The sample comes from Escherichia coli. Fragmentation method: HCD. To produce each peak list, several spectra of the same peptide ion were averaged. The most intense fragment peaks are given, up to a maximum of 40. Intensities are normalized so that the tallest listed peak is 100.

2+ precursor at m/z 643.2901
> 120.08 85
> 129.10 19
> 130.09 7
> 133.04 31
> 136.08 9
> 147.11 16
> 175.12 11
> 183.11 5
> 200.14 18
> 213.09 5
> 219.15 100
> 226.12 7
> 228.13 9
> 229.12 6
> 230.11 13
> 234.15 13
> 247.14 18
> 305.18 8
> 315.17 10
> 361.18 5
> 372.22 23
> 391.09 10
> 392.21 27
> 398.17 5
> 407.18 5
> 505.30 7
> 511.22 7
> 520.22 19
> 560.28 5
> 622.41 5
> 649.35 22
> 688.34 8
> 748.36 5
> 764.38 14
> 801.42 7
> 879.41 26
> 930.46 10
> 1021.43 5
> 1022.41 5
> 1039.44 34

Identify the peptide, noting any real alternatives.
FVC(cam)N(deam)DGSISASK
Estimated probability: 0.99

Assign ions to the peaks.
y1 147.11, y2 234.15, y3 305.18, y4 392.21, y5 505.30, y7 649.35, y8 764.38, y9 879.41, y10 1039.44, y10++ 520.22, b2 247.14, b3 407.18, y1-H2O 129.10, y1-NH3 130.09, y10-H2O 1021.43, y10-NH3 1022.41, y10-H2O++ 511.22, a2 219.15, int(C(cam)N(deam)D) 391.09, immonium F 120.08, immonium C(cam) 133.04

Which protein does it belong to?
Uncharacterized protein YdcA (ydcA, P0ACW4), residues 41 to 52.

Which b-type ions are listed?
b2 and b3.

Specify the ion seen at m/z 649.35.
The signal at m/z 649.35 corresponds to y7, namely the last 7 residues (GSISASK), charge 1+.

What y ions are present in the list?
y1, y2, y3, y4, y5, y7, y8, y9 and y10.